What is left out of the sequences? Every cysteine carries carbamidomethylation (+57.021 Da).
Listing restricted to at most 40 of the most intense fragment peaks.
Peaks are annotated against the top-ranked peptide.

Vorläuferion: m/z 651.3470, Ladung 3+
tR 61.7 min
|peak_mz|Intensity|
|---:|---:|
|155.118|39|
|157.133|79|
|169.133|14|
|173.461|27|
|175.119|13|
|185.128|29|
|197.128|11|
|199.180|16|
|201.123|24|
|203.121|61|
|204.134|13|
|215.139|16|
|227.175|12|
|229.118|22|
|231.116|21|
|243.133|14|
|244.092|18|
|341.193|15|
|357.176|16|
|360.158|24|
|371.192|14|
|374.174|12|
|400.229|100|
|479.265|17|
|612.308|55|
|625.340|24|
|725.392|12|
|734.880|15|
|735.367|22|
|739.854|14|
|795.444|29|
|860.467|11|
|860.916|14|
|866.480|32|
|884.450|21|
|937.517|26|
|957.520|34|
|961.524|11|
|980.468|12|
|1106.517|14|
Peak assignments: 204.134 [y2 +GK], 341.193 [y3 +H], 625.340 [y6 +GNI], 795.444 [y8 +GI], 866.480 [y9 +A], 937.517 [y10 +A], 734.880 [y15++], 884.450 [y18++ +ADL], 185.128 [b2 +AI], 371.192 [b4 +AD], 157.133 [a2], 357.176 [internal-ADLG]
Potential peptides:
1) AIADLGVDM(ox)LAAGIGNIHGK, highly likely
PTMs: oxidation on M9; Elemental formula: C84H142N24O27S; Precursor mass error: -0.3 ppm; Matched intensity: 32%; Bonds covered: 9 of 19; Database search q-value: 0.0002; Measured neutral mass: 1951.019 Da

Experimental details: Proteolysis: trypsin. Spectra were acquired by HCD fragmentation; the instrument was Orbitrap Fusion.